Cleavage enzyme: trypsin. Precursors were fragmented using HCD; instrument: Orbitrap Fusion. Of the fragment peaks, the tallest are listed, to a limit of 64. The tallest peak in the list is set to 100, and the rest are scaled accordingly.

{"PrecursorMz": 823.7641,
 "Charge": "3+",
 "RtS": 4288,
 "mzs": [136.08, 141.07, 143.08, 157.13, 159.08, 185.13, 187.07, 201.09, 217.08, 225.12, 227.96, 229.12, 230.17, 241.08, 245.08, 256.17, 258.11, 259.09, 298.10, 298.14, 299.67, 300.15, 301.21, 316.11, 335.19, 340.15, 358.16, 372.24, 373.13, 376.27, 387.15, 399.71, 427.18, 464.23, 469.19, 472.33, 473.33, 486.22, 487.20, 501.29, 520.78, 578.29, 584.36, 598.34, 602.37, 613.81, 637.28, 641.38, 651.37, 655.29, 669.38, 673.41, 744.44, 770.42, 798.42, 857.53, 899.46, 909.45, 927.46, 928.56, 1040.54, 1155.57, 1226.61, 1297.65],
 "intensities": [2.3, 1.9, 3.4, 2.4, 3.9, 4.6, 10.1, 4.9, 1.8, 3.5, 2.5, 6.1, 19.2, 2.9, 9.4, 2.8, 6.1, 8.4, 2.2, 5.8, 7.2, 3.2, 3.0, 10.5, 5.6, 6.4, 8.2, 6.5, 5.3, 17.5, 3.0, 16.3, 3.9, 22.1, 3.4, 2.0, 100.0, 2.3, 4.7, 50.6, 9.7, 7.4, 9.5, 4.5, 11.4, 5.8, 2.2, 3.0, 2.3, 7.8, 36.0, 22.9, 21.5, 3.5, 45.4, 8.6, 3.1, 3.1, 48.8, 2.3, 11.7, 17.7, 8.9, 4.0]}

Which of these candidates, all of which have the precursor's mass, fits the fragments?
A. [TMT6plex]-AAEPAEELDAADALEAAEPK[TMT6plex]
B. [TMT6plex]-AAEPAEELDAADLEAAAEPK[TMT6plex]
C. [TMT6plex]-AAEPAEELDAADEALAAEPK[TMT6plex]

[TMT6plex]-AAEPAEELDAADEALAAEPK[TMT6plex], option C.

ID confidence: 0.99
Fragment annotation: 143.08 -> internal AA; 157.13 -> internal AL-CO; 159.08 -> internal DA-CO; 185.13 -> internal AL; 187.07 -> internal DA; 201.09 -> internal AE; 217.08 -> internal DE-CO; 229.12 -> internal LD; 230.17 -> tag ion; 241.08 -> internal EE-H2O; 245.08 -> internal DE; 256.17 -> internal ALA; 258.11 -> internal DAA; 259.09 -> internal EE; 298.10 -> internal ADE-H2O; 298.14 -> internal AEP; 300.15 -> internal LDA; 301.21 -> b1; 316.11 -> internal ADE; 340.15 -> internal ELD-H2O; 358.16 -> internal ELD; 372.24 -> b2; 373.13 -> internal DAAD; 376.27 -> y1; 387.15 -> internal AADE; 427.18 -> internal EPAE; 473.33 -> y2; 487.20 -> internal EELD; 501.29 -> b3; 584.36 -> y3-H2O; 598.34 -> b4; 602.37 -> y3; 641.38 -> a5; 651.37 -> b5-H2O; 655.29 -> internal PAEELD; 669.38 -> b5; 673.41 -> y4; 744.44 -> y5; 770.42 -> a6; 798.42 -> b6; 857.53 -> y6; 899.46 -> a7; 909.45 -> b7-H2O; 927.46 -> b7; 928.56 -> y7; 1040.54 -> b8; 1155.57 -> b9; 1226.61 -> b10; 1297.65 -> b11